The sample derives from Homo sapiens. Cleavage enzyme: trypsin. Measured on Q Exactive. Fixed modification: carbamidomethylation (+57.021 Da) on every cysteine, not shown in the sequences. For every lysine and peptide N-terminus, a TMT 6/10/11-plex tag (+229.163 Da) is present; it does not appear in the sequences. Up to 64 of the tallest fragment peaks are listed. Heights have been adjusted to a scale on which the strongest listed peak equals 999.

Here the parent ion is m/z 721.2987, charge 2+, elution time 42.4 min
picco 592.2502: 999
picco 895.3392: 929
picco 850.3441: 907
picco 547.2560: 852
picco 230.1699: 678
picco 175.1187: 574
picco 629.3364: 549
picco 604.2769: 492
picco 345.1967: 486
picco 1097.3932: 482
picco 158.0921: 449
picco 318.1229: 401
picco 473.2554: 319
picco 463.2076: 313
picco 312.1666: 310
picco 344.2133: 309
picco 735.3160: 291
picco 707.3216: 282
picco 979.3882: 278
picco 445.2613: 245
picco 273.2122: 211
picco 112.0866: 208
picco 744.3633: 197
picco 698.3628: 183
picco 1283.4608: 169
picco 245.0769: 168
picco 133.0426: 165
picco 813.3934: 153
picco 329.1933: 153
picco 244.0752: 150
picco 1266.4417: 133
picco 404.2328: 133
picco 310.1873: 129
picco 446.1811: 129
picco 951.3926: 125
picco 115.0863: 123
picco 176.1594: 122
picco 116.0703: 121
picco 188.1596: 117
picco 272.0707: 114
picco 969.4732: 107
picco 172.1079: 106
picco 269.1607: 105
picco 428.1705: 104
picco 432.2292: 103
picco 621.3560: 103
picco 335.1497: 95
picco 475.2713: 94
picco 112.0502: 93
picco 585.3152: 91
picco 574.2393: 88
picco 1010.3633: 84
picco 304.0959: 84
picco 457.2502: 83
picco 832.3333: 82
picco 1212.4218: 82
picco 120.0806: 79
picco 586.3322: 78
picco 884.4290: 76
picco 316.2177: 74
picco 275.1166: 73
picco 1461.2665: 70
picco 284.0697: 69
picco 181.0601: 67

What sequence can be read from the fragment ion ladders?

Given a precursor m/z of 721.2987 and a charge of 2+, the neutral mass equals 1440.583 Da.

The y ladder begins at 19.018 (water plus a proton) and is read from the C-terminus:
y1 175.1187: +156.1009 = R
y2 335.1497: +160.0310 = C(+57.02)
y3 463.2076: +128.0579 = Q
y4 592.2502: +129.0426 = E
y? 895.3392: +303.0890 = a gap that this step does not resolve
y? 1010.3633: +115.0241 = D
y? 1097.3932: +87.0299 = S
From the last y ion to the whole peptide (MH+): 344.20 = D with the terminal +229.16

b-ion series, N-terminus onward, starting at 1.007 (a proton):
b1 345.1967: +344.1894 = D with the terminal +229.16
b2 432.2292: +87.0325 = S
b3 547.2560: +115.0268 = D
b4 604.2769: +57.0209 = G
b5 735.3160: +131.0391 = M
b6 850.3441: +115.0281 = D
b7 979.3882: +129.0441 = E
How far from the last b ion to MH+ minus water? 444.19 = a gap that this step does not resolve

DSDGMDEQCR is the matched peptide, and its calculated mass is 1440.581 Da.

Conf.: 0.99
Assigned peaks: [(112.0866, "immonium R-NH3"), (133.0426, "immonium C(cam)"), (158.0921, "y1-NH3"), (175.1187, "y1"), (230.1699, "whole tag"), (245.0769, "int DE"), (304.0959, "int DGM"), (318.1229, "y2-NH3"), (335.1497, "y2"), (345.1967, "b1"), (404.2328, "a2"), (432.2292, "b2"), (446.1811, "y3-NH3"), (463.2076, "y3"), (547.2560, "b3"), (574.2393, "y4-H2O"), (592.2502, "y4"), (604.2769, "b4"), (707.3216, "a5"), (735.3160, "b5"), (832.3333, "b6-H2O"), (850.3441, "b6"), (895.3392, "y7"), (951.3926, "a7"), (979.3882, "b7"), (1010.3633, "y8"), (1097.3932, "y9")]